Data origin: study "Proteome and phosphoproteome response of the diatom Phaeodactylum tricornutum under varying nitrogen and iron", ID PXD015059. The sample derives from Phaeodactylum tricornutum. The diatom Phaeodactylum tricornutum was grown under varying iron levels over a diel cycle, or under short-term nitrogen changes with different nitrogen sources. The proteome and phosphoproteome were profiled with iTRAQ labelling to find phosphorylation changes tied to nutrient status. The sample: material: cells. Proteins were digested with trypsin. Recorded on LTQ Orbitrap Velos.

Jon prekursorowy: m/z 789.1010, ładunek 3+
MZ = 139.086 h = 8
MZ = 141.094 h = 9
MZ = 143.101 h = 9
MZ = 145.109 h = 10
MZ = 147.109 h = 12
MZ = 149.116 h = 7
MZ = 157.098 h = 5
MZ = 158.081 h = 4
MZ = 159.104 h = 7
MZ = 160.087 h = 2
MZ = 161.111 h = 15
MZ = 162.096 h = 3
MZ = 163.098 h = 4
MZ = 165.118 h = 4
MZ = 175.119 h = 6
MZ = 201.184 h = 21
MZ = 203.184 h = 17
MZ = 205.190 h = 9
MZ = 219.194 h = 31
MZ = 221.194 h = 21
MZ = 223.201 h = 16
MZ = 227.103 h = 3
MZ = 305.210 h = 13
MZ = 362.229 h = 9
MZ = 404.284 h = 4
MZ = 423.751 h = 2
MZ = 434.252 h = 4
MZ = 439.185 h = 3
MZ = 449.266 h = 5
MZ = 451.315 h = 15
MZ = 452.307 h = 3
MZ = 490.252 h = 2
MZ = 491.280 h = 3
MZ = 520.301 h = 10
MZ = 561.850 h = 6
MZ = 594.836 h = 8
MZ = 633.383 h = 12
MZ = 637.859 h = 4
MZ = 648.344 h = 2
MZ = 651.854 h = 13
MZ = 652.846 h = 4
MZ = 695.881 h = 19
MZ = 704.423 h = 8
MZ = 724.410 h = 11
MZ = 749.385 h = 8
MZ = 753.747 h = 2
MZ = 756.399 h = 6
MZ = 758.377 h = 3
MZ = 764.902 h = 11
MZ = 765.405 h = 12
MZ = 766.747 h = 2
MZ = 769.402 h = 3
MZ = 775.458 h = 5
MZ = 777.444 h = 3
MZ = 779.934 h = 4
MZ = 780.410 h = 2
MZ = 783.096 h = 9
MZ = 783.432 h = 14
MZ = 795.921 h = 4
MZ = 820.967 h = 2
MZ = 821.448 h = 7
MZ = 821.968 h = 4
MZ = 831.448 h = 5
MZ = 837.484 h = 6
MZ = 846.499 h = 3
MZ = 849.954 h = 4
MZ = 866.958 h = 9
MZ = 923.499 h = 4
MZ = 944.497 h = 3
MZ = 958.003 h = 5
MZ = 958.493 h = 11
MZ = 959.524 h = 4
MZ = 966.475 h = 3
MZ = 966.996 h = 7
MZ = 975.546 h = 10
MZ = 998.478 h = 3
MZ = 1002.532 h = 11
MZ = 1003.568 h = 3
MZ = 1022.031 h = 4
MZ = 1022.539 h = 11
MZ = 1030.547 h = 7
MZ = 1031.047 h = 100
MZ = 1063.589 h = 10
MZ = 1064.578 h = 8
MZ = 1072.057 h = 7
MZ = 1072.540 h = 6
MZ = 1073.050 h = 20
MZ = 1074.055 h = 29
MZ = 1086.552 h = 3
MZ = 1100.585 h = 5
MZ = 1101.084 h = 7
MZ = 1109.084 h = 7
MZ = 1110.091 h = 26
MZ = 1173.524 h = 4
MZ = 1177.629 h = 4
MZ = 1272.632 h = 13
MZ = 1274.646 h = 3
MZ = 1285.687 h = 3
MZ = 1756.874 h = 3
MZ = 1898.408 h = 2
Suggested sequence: [iTRAQ8plex]-GSALAAAEGRNPEIGSEK[iTRAQ8plex]
Assignment confidence: very strong
Mods: an iTRAQ 8-plex tag on the N-terminus and an iTRAQ 8-plex tag on K18
Molecular formula: C86[13C]14H169N29[15N]2O34
Monoisotopic mass: 2364.2859 Da
Backbone bonds with an ion: 14 of 17
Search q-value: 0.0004
Source protein: Elongation factor Tu, chloroplastic (TufA, B7GA11)
Species: Phaeodactylum tricornutum
Neutral mass: 2364.281 Da
What each peak is:
451.315 → y1
724.410 → y4
837.484 → y5
1063.589 → y7
1177.629 → y8
695.881 → y10(2+)
795.921 → y12(2+)
831.448 → y13(2+)
866.958 → y14(2+)
923.499 → y15(2+)
1002.532 → y17(2+)
362.229 → b1
449.266 → b2
520.301 → b3
633.383 → b4
704.423 → b5
775.458 → b6
846.499 → b7
975.546 → b8
594.836 → b10(2+)
651.854 → b11(2+)
764.902 → b13(2+)
821.448 → b14(2+)
849.954 → b15(2+)
958.003 → b17(2+)
1285.687 → b11-NH3
756.399 → b13-NH3(2+)
783.096 → precursor-H2O(3+)
783.432 → precursor-NH3(3+)
305.210 → cleaved tag
765.405 → b13(2+)+i